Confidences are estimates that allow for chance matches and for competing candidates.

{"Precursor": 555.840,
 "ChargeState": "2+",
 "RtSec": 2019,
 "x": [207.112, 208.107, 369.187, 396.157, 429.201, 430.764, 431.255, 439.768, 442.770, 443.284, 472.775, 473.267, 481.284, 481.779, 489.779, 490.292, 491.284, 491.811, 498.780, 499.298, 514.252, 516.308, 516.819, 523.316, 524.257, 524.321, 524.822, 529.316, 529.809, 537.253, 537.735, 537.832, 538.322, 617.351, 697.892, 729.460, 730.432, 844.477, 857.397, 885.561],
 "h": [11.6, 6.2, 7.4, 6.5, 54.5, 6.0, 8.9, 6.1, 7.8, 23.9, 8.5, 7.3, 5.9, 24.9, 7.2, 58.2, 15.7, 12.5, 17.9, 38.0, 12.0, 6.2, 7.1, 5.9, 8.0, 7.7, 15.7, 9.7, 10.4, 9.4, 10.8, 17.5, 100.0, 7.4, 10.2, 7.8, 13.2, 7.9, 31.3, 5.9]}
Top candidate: QPRRLLNTL (prob. 0.99)
Elemental formula: C48H87N17O13 | Monoisotopic mass: 1109.6669 Da | Intensity explained: 42% | Backbone bonds with an ion: 6 of 8 | From protein: Ubiquitin carboxyl-terminal hydrolase 1 (USP1, O94782) | Residues: 177-185 | Organism: Homo sapiens
Fragment ions:
- y6, 729.460
- y7, 885.561
- y7²⁺, 443.284
- y8²⁺, 491.811
- b4, 538.322
- b7²⁺, 439.768
- b8²⁺, 490.292
- b2-H2O, 208.107
- b7-H2O²⁺, 430.764
- b7-NH3²⁺, 431.255
- b8-H2O²⁺, 481.284
- b8-NH3²⁺, 481.779

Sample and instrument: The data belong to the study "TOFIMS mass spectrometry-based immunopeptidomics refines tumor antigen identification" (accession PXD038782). organism=Homo sapiens. Experimental condition: extract: HLA ligand immunoaffinity purification; method: Orbitrap Fusion Lumos DDA. No enzymatic digestion preceded the measurement of these peptides. Fragmentation type: CID.